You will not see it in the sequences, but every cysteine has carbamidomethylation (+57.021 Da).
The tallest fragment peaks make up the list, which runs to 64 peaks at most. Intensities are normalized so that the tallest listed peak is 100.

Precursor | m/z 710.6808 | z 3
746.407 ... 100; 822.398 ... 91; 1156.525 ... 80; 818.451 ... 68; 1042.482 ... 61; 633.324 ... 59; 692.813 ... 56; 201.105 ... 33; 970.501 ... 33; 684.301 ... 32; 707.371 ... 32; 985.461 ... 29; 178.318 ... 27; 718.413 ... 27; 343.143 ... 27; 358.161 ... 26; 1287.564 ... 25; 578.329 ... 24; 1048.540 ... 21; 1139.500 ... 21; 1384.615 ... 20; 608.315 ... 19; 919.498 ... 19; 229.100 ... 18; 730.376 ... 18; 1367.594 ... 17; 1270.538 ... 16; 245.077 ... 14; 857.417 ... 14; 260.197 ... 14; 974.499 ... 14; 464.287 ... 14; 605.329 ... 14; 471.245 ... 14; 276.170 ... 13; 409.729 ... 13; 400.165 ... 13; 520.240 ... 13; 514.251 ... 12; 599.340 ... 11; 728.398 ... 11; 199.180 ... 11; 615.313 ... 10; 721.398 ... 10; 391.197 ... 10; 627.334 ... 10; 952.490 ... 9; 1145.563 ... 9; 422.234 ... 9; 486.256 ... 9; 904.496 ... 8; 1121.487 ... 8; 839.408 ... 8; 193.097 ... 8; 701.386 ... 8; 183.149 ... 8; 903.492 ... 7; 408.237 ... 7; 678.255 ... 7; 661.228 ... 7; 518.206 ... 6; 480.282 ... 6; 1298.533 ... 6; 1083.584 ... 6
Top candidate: FKDEIIPMNGYDENGFLK
Confidence in the match: 99%
PTMs: none
Formula: C97H144N22O30S
Explained intensity: 72%
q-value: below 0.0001
Residues the ladder does not order: F1-K2, G15-F16, L17-K18
Peak identities: 746.407 [b6], 822.398 [y7], 1156.525 [y10], 1042.482 [y9], 633.324 [b5], 692.813 [y12^2], 201.105 [internal-PM-CO], 684.301 [y12-NH3^2], 707.371 [y6], 985.461 [y8], 718.413 [a6], 343.143 [internal-PMN], 358.161 [internal-DEI], 1287.564 [y11], 578.329 [y5], 1139.500 [y10-NH3], 1384.615 [y12], 229.100 [internal-PM], 1367.594 [y12-NH3], 1270.538 [y11-NH3], 245.077 [internal-DE], 260.197 [y2], 974.499 [b8], 464.287 [y4], 605.329 [a5], 471.245 [internal-DEII], 276.170 [b2], 400.165 [internal-PMNG], 520.240 [b4], 728.398 [b6-H2O], 615.313 [b5-H2O], 391.197 [b3], 1145.563 [b10], 422.234 [b7^2], 486.256 [internal-KDEI], 678.255 [internal-PMNGYD]
Probably mixed in: GLMAKPDGSIIETPITANFR (3+, m/z 711.05): 608.315 [y5], 721.398 [y6], 818.451 [y7], 857.417 [b9], 919.498 [y8], 970.501 [b10], 1048.540 [y9], 1083.584 [b11]

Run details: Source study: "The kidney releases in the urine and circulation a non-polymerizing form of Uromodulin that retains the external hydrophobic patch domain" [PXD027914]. Digestion of the proteins employed trypsin. Fragmentation was carried out by HCD.